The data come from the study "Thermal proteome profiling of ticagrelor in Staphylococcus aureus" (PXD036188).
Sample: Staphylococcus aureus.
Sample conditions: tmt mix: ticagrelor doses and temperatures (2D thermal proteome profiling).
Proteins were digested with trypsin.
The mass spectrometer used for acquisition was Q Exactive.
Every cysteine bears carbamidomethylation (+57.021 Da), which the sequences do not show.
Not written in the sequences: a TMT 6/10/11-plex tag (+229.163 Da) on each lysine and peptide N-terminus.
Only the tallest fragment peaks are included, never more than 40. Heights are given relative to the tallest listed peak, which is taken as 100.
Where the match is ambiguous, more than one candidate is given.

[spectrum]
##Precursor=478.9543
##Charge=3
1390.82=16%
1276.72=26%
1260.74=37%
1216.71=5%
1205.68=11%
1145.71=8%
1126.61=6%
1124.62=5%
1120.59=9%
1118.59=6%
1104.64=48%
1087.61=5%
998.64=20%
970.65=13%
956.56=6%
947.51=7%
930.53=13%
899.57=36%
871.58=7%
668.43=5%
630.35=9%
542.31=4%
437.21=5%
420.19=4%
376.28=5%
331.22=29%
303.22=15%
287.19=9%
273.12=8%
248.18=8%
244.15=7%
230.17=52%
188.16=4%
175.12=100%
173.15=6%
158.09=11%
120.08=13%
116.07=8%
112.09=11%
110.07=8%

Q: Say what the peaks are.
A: y1 +R 175.12, y3 +FD 437.21, y7 1104.64, b1 +T 331.22, b3 +PN 542.31, b4 +K 899.57, b5 +V 998.64, b6 +F 1145.71, b7 +D 1260.74, y1-NH3 158.09, y2-NH3 273.12, y3-NH3 420.19, y7-NH3 1087.61, a1 303.22, a4 871.58, a5 970.65, internal-PNKV 668.43, internal-PNKVFD 930.53, imm R-NH3 112.09, imm F 120.08, tag ion 230.17

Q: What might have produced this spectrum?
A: TPNKVFDR [0.99]

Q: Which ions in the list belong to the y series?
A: y1, y3 and y7.

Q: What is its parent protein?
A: Transcriptional regulatory protein SrrA (srrA, Q9L524), residues 173 to 180; it is shared, with other genes numbering 3.